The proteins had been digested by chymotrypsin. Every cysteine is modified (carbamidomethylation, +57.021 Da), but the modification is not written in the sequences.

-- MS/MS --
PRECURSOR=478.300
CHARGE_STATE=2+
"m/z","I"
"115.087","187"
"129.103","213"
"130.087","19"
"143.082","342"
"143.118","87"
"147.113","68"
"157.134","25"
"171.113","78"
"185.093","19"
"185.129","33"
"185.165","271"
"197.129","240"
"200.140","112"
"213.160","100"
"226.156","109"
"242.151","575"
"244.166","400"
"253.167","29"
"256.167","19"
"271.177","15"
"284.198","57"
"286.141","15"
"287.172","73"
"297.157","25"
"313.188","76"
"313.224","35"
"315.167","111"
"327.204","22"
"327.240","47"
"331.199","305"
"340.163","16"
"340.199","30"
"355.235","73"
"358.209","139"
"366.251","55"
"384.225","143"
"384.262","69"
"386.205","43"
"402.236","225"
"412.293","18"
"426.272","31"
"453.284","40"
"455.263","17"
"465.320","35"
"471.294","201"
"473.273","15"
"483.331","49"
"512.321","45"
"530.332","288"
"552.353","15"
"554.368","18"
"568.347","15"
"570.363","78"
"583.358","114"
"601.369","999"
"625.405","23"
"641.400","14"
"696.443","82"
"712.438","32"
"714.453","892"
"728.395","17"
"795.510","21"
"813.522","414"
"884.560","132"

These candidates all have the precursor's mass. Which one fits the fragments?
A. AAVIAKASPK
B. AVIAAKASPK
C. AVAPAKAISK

Choice A, AAVIAKASPK. b and y ion matches: 16 for A, 14 for B and 5 for C.

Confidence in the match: 99%
Peak annotations: 115.087 is a2 | 129.103 is y1-H2O | 130.087 is y1-NH3 | 143.082 is b2 | 143.118 is int(AV-CO) | 147.113 is y1 | 157.134 is int(IA-CO) | 171.113 is int(AV) | 185.093 is int(SP) | 185.129 is int(IA) | 185.165 is int(VI-CO) | 200.140 is int(AK) | 213.160 is int(VI) | 226.156 is y2-H2O | 242.151 is b3 | 244.166 is y2 | 271.177 is int(AKA) | 284.198 is int(AVI) | 287.172 is int(KAS) | 313.188 is y3-H2O | 313.224 is int(IAK) | 327.240 is a4 | 331.199 is y3 | 355.235 is b4 | 358.209 is int(AKAS) | 384.225 is y4-H2O | 384.262 is int(IAKA) | 402.236 is y4 | 412.293 is int(VIAK) | 426.272 is b5 | 512.321 is y5-H2O | 530.332 is y5 | 554.368 is b6 | 583.358 is y6-H2O | 601.369 is y6 | 625.405 is b7 | 696.443 is y7-H2O | 712.438 is b8 | 714.453 is y7 | 795.510 is y8-H2O | 813.522 is y8 | 884.560 is y9